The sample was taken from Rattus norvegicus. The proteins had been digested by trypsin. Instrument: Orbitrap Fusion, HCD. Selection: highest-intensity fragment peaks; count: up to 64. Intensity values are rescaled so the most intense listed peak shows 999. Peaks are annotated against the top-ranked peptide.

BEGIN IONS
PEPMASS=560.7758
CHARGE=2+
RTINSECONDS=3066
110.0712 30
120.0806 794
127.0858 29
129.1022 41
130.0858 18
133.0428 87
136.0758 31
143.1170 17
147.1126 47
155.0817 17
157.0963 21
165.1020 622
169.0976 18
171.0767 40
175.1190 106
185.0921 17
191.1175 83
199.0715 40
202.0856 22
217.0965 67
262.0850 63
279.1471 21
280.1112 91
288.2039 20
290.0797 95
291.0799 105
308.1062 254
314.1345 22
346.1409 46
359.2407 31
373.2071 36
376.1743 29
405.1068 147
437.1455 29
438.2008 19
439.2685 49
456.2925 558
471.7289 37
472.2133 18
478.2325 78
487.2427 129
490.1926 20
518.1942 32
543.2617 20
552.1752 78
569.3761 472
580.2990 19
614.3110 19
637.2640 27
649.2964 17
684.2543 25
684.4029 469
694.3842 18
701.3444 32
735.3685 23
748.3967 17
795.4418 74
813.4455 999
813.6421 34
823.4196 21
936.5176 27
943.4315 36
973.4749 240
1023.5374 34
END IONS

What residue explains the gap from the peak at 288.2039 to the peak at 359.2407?
Gap of 71.0368 observed, consistent with residue mass 71.0371 for alanine (A).

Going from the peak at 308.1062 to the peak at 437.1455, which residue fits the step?
The residue matching the gap of 129.0393 is glutamate (E), residue mass 129.0426.

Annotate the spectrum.
175.1190: y1, 288.2039: y2, 359.2407: y3, 456.2925: y4, 569.3761: y5, 684.4029: y6, 813.4455: y7, 973.4749: y8, 487.2427: y8^2, 308.1062: b2, 437.1455: b3, 552.1752: b4, 439.2685: y4-NH3, 795.4418: y7-H2O, 478.2325: y8-H2O^2, 280.1112: a2, 169.0976: internal-PA, 262.0850: internal-C[+57.0215]E-CO, 290.0797: internal-C[+57.0215]E, 405.1068: internal-C[+57.0215]ED, 518.1942: internal-C[+57.0215]EDL, 120.0806: F immonium, 133.0428: C(cam) immonium

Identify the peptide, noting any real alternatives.
FC[+57.0215]EDLPALR
ID confidence: 99%

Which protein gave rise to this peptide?
Interferon activated gene 204 (Mnda, Q5U2R8), residues 68 to 76 (shared; other genes: 1).

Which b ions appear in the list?
b2, b3 and b4.

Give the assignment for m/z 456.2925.
For m/z 456.2925, the assignment is y4: the last 4 residues (PALR), charge 1+.